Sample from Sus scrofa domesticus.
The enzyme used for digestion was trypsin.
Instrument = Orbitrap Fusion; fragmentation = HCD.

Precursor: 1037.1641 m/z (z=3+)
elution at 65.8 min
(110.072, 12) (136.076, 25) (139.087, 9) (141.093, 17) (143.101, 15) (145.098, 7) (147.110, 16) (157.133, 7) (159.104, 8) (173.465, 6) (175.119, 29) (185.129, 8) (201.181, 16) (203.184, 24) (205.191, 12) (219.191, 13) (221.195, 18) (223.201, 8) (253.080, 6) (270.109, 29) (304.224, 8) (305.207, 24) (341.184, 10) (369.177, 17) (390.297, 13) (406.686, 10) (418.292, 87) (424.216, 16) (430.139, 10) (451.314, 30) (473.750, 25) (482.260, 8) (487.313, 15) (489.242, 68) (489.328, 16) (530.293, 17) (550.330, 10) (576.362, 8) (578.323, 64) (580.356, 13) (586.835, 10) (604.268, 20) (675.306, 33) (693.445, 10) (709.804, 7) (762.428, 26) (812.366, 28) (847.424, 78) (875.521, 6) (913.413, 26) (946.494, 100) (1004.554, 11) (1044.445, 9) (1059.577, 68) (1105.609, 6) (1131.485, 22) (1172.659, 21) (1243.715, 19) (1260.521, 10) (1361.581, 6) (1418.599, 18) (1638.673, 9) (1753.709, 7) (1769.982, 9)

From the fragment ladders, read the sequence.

At charge 3+, a precursor m/z of 1037.1641 gives a neutral mass of 3108.470 Da.

y series from the C-terminal end, starting value H2O + H+ (19.018):
y1 175.119: +156.101 = R
y? 489.242: +314.123 = a gap (could be Q + W, in either order)
y? 604.268: +115.026 = D
y? 675.306: +71.038 = A
y? 812.366: +137.060 = H
y? 913.413: +101.047 = T
y? 1044.445: +131.032 = M
y? 1131.485: +87.040 = S
y? 1260.521: +129.036 = E
y? 1361.581: +101.060 = T
y? 1418.599: +57.018 = G
y? 1638.673: +220.074 = a gap (could be G + Y, in either order)
y? 1753.709: +115.036 = D
From the end of the y ladder to the whole peptide (MH+): 1355.77 = unidentified residues

b ladder from the N-terminus, baseline proton = 1.007:
b1 418.292: +417.285 = L/I with the terminal +304.21
b2 578.323: +160.031 = C(+57.02)
b? 847.424: +269.101 = unidentified residues
b? 946.494: +99.070 = V
b? 1059.577: +113.083 = L/I
b? 1172.659: +113.082 = L/I
b? 1243.715: +71.056 = A

Between the cleavages of b 1243.715 and y 1753.709, by the precursor mass: 113.06 = L/I

Putting the steps together: [+304.2054]-LC[+57.0215][269.101]VLLALD[220.074]GTESMTHAD[314.123]R. This is not a full sequence. L is written for L/I.

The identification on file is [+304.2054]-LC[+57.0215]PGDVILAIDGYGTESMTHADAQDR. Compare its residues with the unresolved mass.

Gap 269.101 -> PGD (269.101)
Gap 220.074 -> GY (220.085)
Gap 314.123 -> AQD (314.123)
The peptide's calculated mass is 3108.480 Da.

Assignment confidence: 99%
Fragment matches: H immonium at 110.072, Y immonium at 136.076, internal LA-CO at 157.133, y1 at 175.119, internal LA at 185.129, internal PGD at 270.109, internal PGDV at 369.177, a1 at 390.297, y7++ at 406.686, b1 at 418.292, internal C[+57.0215]PGD at 430.139, internal PGDVI at 482.260, y4 at 489.242, a2 at 550.330, b2 at 578.323, y5 at 604.268, y6 at 675.306, y13++ at 709.804, y7 at 812.366, b5 at 847.424, y8 at 913.413, b6 at 946.494, y9 at 1044.445, b7 at 1059.577, y10 at 1131.485, b8 at 1172.659, b9 at 1243.715, y11 at 1260.521, y12 at 1361.581, y13 at 1418.599, y15 at 1638.673, y16 at 1753.709